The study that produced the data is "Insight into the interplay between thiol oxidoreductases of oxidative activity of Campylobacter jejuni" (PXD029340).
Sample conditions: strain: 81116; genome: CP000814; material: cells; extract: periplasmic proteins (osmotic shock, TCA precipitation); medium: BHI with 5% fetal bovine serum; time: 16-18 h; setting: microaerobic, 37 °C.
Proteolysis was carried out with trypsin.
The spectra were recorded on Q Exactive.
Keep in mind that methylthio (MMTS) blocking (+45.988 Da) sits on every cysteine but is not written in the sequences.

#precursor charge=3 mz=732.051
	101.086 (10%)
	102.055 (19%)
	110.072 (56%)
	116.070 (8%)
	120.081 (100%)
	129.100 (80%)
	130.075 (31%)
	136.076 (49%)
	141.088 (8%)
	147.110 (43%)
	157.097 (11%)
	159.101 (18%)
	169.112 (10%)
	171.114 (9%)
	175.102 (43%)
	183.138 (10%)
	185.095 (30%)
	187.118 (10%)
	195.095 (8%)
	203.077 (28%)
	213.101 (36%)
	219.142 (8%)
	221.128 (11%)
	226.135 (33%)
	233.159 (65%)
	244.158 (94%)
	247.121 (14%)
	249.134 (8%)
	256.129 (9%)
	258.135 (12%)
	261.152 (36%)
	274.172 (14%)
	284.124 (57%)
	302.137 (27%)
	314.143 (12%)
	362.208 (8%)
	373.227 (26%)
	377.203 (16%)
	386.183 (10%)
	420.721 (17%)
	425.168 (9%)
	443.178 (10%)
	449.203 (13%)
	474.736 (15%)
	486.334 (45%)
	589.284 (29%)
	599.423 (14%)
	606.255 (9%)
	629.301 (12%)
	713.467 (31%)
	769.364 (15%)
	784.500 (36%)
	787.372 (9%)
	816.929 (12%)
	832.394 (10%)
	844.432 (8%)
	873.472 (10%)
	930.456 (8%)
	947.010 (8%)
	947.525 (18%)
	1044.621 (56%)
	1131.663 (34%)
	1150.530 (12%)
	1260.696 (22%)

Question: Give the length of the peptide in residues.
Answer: Peptide length = 19 residues.

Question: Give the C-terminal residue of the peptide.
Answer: Arginine, i.e. R.

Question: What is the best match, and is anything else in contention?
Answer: DSVFIEDKESPYANILVVR 0.99

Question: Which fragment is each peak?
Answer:
y4 486.334
y5 599.423
y6 713.467
y7 784.500
y9 1044.621
y10 1131.663
y11 1260.696
y14^2+ 816.929
y15^2+ 873.472
y16^2+ 947.010
b3 302.137
b4 449.203
b10 1150.530
b3-18 284.124
immonium E 102.055
immonium F 120.081
immonium Y 136.076

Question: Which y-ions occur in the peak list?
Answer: y4, y5, y6, y7, y9, y10, y11, y14, y15 and y16.

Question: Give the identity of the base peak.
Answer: m/z 120.081, ion immonium F, the immonium ion of phenylalanine.

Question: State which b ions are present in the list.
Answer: b3, b4 and b10.